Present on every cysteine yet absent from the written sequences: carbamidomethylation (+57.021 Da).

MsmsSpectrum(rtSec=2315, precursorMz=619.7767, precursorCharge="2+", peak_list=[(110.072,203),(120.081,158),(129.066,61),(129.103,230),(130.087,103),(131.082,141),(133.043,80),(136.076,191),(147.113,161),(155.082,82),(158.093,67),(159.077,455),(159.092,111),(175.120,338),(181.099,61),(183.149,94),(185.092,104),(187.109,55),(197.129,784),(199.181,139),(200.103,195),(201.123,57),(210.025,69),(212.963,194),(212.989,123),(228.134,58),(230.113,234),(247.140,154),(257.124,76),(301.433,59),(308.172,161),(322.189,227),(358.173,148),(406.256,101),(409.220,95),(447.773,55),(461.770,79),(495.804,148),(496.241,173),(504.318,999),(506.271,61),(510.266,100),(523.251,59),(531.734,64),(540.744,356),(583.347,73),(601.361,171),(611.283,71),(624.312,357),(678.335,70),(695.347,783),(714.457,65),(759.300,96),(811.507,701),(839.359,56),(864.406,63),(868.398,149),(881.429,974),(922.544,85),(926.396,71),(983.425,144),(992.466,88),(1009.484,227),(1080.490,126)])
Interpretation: ASPGSCLEDFR [high, 99%]
PTMs: only the fixed ones; Calculated monoisotopic mass: 1237.5397 Da; Bonds covered: 6 of 10; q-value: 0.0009; Organism: Danio rerio; Precursor neutral mass: 1237.539 Da
What each peak is: immonium F 120.08, a2 131.08, immonium C(cam) 133.04, y1-NH3 158.09, b2 159.08, y1 175.12, a3 228.13, y2 322.19, y9-H2O 2+ 531.73, y9 2+ 540.74, y6 839.36, y7 926.40, y8 983.43, y9 1080.49

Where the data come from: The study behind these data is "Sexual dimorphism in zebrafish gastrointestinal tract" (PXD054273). The sample was taken from Danio rerio. Sample details: material: gastrointestinal tract. Protease for the digest: trypsin. MS instrument: Q Exactive HF | fragmentation: HCD.